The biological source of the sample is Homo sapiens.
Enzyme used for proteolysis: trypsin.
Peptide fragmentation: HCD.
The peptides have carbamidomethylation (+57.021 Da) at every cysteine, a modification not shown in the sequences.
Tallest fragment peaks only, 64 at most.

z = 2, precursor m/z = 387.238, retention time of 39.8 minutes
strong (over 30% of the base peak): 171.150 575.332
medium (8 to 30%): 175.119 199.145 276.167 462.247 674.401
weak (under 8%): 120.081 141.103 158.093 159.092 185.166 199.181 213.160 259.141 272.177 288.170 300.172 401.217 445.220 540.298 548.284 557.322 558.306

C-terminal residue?
R (arginine).

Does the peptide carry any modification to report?
Nope.

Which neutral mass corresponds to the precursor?
It comes to 772.461 Da, via (m/z − 1.00728) × 2.

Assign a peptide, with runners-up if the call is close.
1. VVLWTR (99%)

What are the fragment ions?
175.119 -> y1 +R; 276.167 -> y2 +T; 462.247 -> y3 +W; 575.332 -> y4 +L; 288.170 -> y4²⁺; 674.401 -> y5 +V; 199.145 -> b2 +VV; 158.093 -> y1-NH3; 259.141 -> y2-NH3; 445.220 -> y3-NH3; 557.322 -> y4-H2O; 558.306 -> y4-NH3; 171.150 -> a2; 185.166 -> internal-VL-CO; 213.160 -> internal-VL; 272.177 -> internal-LW-CO; 300.172 -> internal-LW; 401.217 -> internal-LWT; 159.092 -> W immonium

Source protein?
GON-4-like protein (GON4L, Q3T8J9), residues 2153 to 2158.

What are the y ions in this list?
y1, y2, y3, y4 and y5.

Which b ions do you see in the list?
b2.